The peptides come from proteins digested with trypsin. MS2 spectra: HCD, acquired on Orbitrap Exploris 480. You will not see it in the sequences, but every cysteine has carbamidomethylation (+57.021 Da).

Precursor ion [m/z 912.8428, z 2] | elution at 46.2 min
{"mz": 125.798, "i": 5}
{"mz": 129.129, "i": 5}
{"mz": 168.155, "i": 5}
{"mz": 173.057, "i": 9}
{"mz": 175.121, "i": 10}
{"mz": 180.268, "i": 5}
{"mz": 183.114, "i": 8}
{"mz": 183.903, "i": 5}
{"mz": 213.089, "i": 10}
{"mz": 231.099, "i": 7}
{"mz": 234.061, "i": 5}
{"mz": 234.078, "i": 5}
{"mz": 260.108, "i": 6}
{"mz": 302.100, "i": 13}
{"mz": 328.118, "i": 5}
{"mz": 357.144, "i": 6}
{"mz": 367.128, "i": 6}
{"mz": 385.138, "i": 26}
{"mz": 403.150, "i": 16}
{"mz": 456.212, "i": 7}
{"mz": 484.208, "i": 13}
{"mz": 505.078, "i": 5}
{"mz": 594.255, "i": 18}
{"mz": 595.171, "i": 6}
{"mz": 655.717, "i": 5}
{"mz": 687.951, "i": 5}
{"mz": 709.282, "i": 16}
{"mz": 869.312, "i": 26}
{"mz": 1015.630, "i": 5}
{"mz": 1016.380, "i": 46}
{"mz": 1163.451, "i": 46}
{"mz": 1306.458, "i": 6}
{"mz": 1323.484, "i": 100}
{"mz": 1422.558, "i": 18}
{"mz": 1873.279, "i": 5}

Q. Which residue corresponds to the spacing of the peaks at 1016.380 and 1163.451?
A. A difference of 147.071 is observed; it matches phenylalanine (F), residue mass 147.068.

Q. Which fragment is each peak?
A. y1 (175.121), y4 (594.255), y5 (709.282), y6 (869.312), y7 (1016.380), y8 (1163.451), y9 (1323.484), y10 (1422.558), b2 (173.057), b3 (302.100), b4 (403.150), y9-NH3 (1306.458), b4-H2O (385.138), b5-H2O (484.208), internal ET-H2O (213.089), internal ET (231.099), internal VC (260.108)

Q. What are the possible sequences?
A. GDETVCFFCDCCVR
Reliability: 99%

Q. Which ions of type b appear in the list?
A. b2, b3 and b4.

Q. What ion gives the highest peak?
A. m/z 1323.484 is due to y9, that is, the last 9 residues (CFFCDCCVR), charge 1+.

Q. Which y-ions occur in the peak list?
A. y1, y4, y5, y6, y7, y8, y9 and y10.

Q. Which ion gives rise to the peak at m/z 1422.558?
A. m/z 1422.558 is due to y10, that is, the last 10 residues (VCFFCDCCVR), charge 1+.